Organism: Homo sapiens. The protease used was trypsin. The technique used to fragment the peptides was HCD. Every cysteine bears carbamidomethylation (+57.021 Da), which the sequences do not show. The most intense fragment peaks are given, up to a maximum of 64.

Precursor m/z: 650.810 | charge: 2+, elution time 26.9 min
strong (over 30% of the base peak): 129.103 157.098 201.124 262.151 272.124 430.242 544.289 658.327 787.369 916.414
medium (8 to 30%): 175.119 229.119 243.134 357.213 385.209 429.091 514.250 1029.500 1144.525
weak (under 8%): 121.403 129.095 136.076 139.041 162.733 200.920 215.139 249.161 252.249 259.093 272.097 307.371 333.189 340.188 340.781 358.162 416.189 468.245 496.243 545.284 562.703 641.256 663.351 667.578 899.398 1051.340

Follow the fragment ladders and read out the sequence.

The precursor has m/z 650.810 and charge 2+, which gives a neutral mass of 1299.605 Da.

For the y series, read from the C-terminus and start from water plus a proton (19.018):
y1 175.119: +156.101 = R
y2 262.151: +87.032 = S
y3 333.189: +71.038 = A
y4 430.242: +97.053 = P
y5 544.289: +114.047 = N
y6 658.327: +114.038 = N
y7 787.369: +129.042 = E
y8 916.414: +129.045 = maybe E
y9 1029.500: +113.086 = L/I
y10 1144.525: +115.025 = D
Interval from the last y ion to the full peptide (MH+): 156.09 = a mass that would fit R, or G + V

b ladder (N-terminus first), start = proton (1.007):
b ion 157.098: +156.091 = a mass that would fit R, or G + V
b ion 272.124: +115.026 = D
b ion 385.209: +113.085 = L/I
b ion 514.250: +129.041 = maybe E

These steps get as far as {156.091}DL{129.041}ENNPASR, leaving the gaps open. I and L are not distinguished.

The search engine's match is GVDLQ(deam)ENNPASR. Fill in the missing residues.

156.091 Da is GV, whose residues add up to 156.090.
129.041 Da is Q(deam), whose residues add up to 129.043.
The peptide's calculated mass is 1299.606 Da.

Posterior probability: 0.99
Peak identities:
- y(4), 430.242
- b(3), 272.124
- y(7), 787.369
- y(8), 916.414
- a(2), 129.103
- y(6), 658.327
- b(2), 157.098
- y(2), 262.151
- y(5), 544.289
- DL-28 internal, 201.124
- a(4), 357.213
- DL internal, 229.119
- y(9), 1029.500
- y(1), 175.119
- y(10), 1144.525
- LQ(deam) internal, 243.134
- b(4), 385.209
- b(5), 514.250
- b(5)-18, 496.243
- DLQ(deam) internal, 358.162
- Q(deam)E internal, 259.093
- y(3), 333.189
- LQ(deam)-28 internal, 215.139